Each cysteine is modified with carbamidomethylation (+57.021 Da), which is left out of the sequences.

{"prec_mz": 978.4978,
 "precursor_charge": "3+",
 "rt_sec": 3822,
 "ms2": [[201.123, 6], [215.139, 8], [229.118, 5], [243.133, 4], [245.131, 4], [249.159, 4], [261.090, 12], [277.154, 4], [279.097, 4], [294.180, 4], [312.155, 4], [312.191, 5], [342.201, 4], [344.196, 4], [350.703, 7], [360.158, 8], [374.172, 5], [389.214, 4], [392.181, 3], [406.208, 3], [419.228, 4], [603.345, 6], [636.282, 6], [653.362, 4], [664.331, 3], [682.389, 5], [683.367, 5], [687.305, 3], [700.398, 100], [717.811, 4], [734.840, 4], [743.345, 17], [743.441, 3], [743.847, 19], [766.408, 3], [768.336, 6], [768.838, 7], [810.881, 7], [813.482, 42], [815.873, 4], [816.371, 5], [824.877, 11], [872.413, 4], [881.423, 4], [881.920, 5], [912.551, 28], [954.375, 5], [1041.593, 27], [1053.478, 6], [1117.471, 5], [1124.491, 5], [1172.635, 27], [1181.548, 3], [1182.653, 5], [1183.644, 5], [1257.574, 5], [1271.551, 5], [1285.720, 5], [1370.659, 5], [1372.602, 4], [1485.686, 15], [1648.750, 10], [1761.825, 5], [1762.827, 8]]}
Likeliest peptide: LTFGIENTHEDIDYLMEVLPTIVDR [strong, 90%]
PTMs: none | Molecular formula: C131H205N31O43S | Mass error: +6.4 ppm | Explained intensity: 82% | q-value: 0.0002 | Taxon: Acetivibrio thermocellus | Observed mass: 2932.472 Da
Peak labels:
internal-DI-CO	201.12
b2	215.14
internal-DI	229.12
internal-IE	243.13
internal-LM	245.13
internal-YL-CO	249.16
internal-ME	261.09
internal-YL	277.15
internal-DY	279.10
internal-LPT-H2O	294.18
internal-LPT	312.19
internal-EVL	342.20
b3-H2O	344.20
y6++	350.70
internal-MEV	360.16
internal-LME	374.17
y3	389.21
internal-IDY	392.18
b4	419.23
y5	603.35
y6-H2O	682.39
y6-NH3	683.37
y6	700.40
b13++	743.35
b13++ M+1	743.85
y7	813.48
b14-H2O++	815.87
b14-NH3++	816.37
b14++	824.88
b15-H2O++	872.41
b15++	881.42
b15++ M+1	881.92
y8	912.55
y9	1041.59
y10	1172.64
b11	1257.57
y11	1285.72
b12	1370.66
b13	1485.69
b14	1648.75
b15	1761.83
b15 M+1	1762.83

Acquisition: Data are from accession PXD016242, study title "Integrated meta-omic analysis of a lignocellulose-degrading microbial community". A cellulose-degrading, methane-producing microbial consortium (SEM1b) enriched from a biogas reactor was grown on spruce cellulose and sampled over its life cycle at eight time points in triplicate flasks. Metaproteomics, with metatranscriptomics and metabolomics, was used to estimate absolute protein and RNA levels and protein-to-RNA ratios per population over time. Sample details: organism: SEM1b microbial consortium (Ruminiclostridium thermocellum, Coprothermobacter proteolyticus, Methanothermobacter thermautotrophicus and others); material: cells from culture; medium: spruce cellulose medium; time: 18 h. Proteins were digested with trypsin. Fragmentation was carried out by HCD, with Q Exactive as the instrument.